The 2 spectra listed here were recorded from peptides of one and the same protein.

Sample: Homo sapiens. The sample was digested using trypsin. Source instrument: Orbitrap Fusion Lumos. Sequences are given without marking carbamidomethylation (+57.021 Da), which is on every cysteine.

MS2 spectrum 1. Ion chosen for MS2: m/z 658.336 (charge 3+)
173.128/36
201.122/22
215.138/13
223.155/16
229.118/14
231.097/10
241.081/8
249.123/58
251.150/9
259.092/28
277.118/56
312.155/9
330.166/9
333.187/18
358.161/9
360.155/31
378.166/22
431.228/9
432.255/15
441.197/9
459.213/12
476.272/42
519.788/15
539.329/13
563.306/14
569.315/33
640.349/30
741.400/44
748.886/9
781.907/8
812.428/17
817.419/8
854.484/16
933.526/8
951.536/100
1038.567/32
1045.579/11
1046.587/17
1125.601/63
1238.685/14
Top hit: FETVEELSSPLTAHVTGR 99%
Fragment annotation:
internal TV-28	173.128
internal TV	201.122
internal LT	215.138
internal VE	229.118
internal ET	231.097
internal EE-18	241.081
a2	249.123
internal EE	259.092
b2	277.118
internal ETV-18	312.155
internal ETV	330.166
y3	333.187
internal VEE	358.161
b3-18	360.155
b3	378.166
y4	432.255
y9^2	476.272
y10^2	519.788
y11^2	563.306
y5	569.315
y6	640.349
y7	741.400
y14^2	748.886
y8	854.484
y9-18	933.526
y9	951.536
y10	1038.567
y11	1125.601
y12	1238.685

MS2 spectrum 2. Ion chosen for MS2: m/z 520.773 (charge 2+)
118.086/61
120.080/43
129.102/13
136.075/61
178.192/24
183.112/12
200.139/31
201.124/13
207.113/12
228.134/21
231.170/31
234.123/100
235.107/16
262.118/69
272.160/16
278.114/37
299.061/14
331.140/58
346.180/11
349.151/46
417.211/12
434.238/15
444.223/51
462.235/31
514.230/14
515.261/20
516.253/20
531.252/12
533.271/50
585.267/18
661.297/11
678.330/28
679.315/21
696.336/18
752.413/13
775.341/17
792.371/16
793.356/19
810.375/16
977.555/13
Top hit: NFSIAYNIV 99%
Fragment annotation:
y1	118.086
Imm-F	120.080
Imm-Y	136.075
internal SI-18	183.112
internal NI-28	200.139
internal SI	201.124
internal FS-28	207.113
internal NI	228.134
y2	231.170
a2	234.123
internal FS	235.107
b2	262.118
internal SIA	272.160
internal YN	278.114
b3-18	331.140
b3	349.151
a4	434.238
b4-18	444.223
b4	462.235
b5-18	515.261
b5	533.271
b6-18	678.330
b6-17	679.315
b6	696.336
b7-18	792.371
b7-17	793.356
b7	810.375

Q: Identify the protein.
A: Retinoid isomerohydrolase (RPE65, Q16518).

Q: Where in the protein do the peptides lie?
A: FETVEELSSPLTAHVTGR (16-33), NFSIAYNIV (199-207).

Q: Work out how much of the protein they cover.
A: The peptides cover 27 of the 533 residues, i.e. 5%.